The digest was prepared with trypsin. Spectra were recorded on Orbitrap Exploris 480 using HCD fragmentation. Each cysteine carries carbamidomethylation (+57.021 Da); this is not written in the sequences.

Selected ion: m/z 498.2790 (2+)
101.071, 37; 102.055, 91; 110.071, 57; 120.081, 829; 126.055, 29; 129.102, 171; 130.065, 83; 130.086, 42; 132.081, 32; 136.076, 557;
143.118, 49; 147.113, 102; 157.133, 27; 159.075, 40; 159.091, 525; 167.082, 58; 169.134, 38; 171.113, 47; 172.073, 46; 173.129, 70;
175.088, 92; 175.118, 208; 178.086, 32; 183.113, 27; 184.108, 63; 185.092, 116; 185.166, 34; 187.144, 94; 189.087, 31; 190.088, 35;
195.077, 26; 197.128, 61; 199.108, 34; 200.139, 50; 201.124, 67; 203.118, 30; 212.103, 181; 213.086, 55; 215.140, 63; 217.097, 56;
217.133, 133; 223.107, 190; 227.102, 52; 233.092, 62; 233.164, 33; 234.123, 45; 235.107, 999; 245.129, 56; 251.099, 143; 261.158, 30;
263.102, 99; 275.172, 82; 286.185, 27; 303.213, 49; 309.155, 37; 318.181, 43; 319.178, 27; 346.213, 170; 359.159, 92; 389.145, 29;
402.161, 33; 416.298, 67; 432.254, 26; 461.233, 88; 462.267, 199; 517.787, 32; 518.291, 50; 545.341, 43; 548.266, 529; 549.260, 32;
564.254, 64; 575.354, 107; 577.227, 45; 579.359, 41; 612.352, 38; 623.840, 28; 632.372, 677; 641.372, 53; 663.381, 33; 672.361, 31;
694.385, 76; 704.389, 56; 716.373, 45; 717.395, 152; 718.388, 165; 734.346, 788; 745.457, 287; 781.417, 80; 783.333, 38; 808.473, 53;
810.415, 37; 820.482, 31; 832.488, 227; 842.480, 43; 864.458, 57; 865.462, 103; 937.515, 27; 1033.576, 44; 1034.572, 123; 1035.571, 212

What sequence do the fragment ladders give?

The precursor ion (m/z 498.2790, charge 2+) has a neutral mass of 994.543 Da.

Start at 19.018 (water plus a proton) and follow the y series from the C-terminus:
y1 175.118: +156.100 = R
y ion 462.267: +287.149 = a gap that may be M + R (this step gives no order)
y ion 575.354: +113.087 = L/I
y ion 632.372: +57.018 = G
y ion 745.457: +113.085 = L/I
y ion 832.488: +87.031 = S
From the end of the y ladder to the whole peptide (MH+): 163.06 = Y

Sequence with mass gaps: YSLGL[287.149]R. L is written for L/I.

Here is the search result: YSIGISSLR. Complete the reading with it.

SSL accounts for the 287.149 gap (calc. 287.148).
Peptide mass: 994.545 Da (calculated).

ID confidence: confident, 99%
Fragment annotation: 136.08 Imm-Y, 175.12 y1, 223.11 a2, 233.09 b2-H2O, 251.10 b2, 462.27 y4, 575.35 y5, 632.37 y6, 745.46 y7, 832.49 y8